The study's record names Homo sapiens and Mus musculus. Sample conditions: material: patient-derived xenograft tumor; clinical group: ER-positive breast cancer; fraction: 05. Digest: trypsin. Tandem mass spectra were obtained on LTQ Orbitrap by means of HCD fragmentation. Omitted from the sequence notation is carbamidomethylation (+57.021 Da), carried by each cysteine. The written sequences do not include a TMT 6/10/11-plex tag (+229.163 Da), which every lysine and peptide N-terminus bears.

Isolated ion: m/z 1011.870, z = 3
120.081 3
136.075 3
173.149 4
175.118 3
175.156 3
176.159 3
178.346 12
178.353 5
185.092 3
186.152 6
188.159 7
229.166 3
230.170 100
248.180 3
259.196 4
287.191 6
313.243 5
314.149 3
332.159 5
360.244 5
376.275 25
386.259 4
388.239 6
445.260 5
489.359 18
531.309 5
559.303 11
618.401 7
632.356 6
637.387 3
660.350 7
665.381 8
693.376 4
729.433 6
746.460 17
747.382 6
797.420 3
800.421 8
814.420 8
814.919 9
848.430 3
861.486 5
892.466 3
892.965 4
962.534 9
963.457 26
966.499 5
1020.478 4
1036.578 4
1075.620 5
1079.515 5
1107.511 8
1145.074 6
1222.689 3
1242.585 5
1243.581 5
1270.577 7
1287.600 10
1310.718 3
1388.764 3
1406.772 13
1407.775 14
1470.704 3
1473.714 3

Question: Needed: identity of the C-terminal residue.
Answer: K, that is, lysine.

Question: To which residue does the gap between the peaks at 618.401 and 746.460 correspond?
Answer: Subtraction gives 128.059, which matches the residue mass of glutamine (Q) (128.059).

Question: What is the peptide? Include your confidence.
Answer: GTGNTSTDGSYKPSFLTDQELK (0.99)

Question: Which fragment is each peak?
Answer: 230.170 whole tag, 963.457 b8, 376.275 y1, 489.359 y2, 746.460 y4, 1407.775 y10 isotope, 1406.772 y10, 559.303 b4, 962.534 y6, 814.919 b12(2+) isotope, 665.381 int GSYK, 1107.511 b10, 814.420 b12(2+), 1270.577 b11, 618.401 y3, 660.350 b5, 287.191 b1, 388.239 b2, 747.382 b6, 632.356 a5, 729.433 y4-17, 445.260 b3, 332.159 int PSF, 1243.581 a11 isotope, 861.486 y5, 360.244 a2, 531.309 a4, 1079.515 a10, 1075.620 y7, 1242.585 a11, 259.196 a1, 1020.478 b9, 136.075 imm. Y, 120.081 imm. F, 848.430 b7, 314.149 int PSF-18, 1222.689 y8, 1388.764 y10-18, 185.092 int PS